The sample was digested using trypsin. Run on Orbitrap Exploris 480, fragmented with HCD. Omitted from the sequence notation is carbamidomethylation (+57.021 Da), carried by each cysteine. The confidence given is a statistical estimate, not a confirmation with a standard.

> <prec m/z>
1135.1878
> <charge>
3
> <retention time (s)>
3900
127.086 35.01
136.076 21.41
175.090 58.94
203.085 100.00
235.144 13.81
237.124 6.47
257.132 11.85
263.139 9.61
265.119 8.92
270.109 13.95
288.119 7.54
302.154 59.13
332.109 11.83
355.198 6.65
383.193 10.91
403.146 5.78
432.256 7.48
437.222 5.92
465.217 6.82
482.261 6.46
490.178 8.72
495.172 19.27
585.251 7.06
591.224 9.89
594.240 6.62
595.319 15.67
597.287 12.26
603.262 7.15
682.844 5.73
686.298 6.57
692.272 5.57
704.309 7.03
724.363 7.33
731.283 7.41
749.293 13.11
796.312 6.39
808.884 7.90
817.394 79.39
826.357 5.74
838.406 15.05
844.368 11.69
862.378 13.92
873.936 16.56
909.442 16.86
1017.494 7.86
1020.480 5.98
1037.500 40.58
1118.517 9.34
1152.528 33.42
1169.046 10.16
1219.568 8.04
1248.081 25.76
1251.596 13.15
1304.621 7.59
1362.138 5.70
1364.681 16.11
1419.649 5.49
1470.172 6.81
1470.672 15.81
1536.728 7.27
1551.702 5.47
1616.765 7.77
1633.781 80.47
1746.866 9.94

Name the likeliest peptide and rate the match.
* AMVYTDDLGTTSDTADIPGDLVDQANEYREK (99%)

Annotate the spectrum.
imm(Y) at 136.08 | a2 at 175.09 | b2 at 203.09 | internal VY-CO at 235.14 | internal YT-CO at 237.12 | internal VY at 263.14 | internal YT at 265.12 | internal PGD at 270.11 | internal DTA at 288.12 | b3 at 302.15 | internal TDD at 332.11 | internal DIPG at 383.19 | internal DTAD at 403.15 | y3 at 432.26 | a4 at 437.22 | b4 at 465.22 | internal PGDLV at 482.26 | internal YTDD at 495.17 | y4 at 595.32 | internal PGDLVD at 597.29 | y11²⁺ at 682.84 | y5 at 724.36 | b7 at 796.31 | y14-NH3²⁺ at 808.88 | y14²⁺ at 817.39 | y6 at 838.41 | y15²⁺ at 873.94 | y7 at 909.44 | y18²⁺ at 1017.49 | y8-NH3 at 1020.48 | y8 at 1037.50 | y20²⁺ at 1118.52 | y9 at 1152.53 | y21²⁺ at 1169.05 | y22²⁺ at 1219.57 | y23²⁺ at 1248.08 | y10 at 1251.60 | y24²⁺ at 1304.62 | y25²⁺ at 1362.14 | y11 at 1364.68 | y26²⁺ at 1419.65 | y27²⁺ at 1470.17 | y27²⁺ iso1 at 1470.67 | y13 at 1536.73 | y28²⁺ at 1551.70 | y14-NH3 at 1616.77 | y14 at 1633.78 | y15 at 1746.87

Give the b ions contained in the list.
b2, b3, b4 and b7.

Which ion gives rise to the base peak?
m/z 203.085 corresponds to b2, i.e. the first 2 residues (AM), charge 1+.

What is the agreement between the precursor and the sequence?
The m/z calculates to 1135.1876, so the error is +0.2 ppm.